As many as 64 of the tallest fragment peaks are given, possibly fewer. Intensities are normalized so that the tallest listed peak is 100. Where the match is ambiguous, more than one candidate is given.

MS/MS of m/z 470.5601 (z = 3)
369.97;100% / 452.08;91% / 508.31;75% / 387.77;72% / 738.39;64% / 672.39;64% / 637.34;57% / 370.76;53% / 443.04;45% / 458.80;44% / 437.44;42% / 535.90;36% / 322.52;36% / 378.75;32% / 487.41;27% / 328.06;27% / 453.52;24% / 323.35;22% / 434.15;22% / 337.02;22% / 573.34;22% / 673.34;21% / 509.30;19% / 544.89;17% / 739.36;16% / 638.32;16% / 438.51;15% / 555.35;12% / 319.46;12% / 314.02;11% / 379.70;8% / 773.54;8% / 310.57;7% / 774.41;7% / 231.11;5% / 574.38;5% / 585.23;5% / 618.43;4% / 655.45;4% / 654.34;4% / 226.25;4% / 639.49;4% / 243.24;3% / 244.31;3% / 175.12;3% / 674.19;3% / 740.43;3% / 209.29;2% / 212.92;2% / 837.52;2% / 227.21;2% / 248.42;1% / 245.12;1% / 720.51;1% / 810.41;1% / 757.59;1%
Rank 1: NKQDSVTEADFR
Confidence: near certain, 99%
Modifications: none
Formula: C58H92N18O23
Calculated mass: 1408.6583 Da
Precursor mass error: +0.1 ppm
Matched intensity: 63%
Protein match: ATP-dependent zinc metalloprotease FtsH 4 (ftsH4, P73437)
Protein positions: 399-410
Observed mass: 1408.658 Da
Order not shown by the fragments: N1-K2, Q3-S5
Peak labels: y6++ = 369.97; b8++ = 452.08; y4+ = 508.31; y6+ = 738.39; b6+ = 672.39; y5+ = 637.34; y3+ = 437.44; b10-H2O++ = 535.90; b9++ = 487.41; b6++ = 337.02; b5+ = 573.34; b6+ M+1 = 673.34; y4+ M+1 = 509.30; b10++ = 544.89; y6+ M+1 = 739.36; y5+ M+1 = 638.32; y3+ M+1 = 438.51; b5-H2O+ = 555.35; y5++ = 319.46; b7+ = 773.54; b5+ M+1 = 574.38; b11++ = 618.43; b6-NH3+ = 655.45; b6-H2O+ = 654.34; b2-NH3+ = 226.25; b2+ = 243.24; y1+ = 175.12; y7+ = 837.52

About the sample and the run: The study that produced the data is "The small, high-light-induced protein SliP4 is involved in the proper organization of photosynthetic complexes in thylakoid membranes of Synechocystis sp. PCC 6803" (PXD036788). Material from Synechocystis sp. PCC 6803 was analysed. For digestion, trypsin was used. Measurements were performed with LTQ Orbitrap Velos as the instrument. Expect fragment mass errors of up to 0.5 m/z.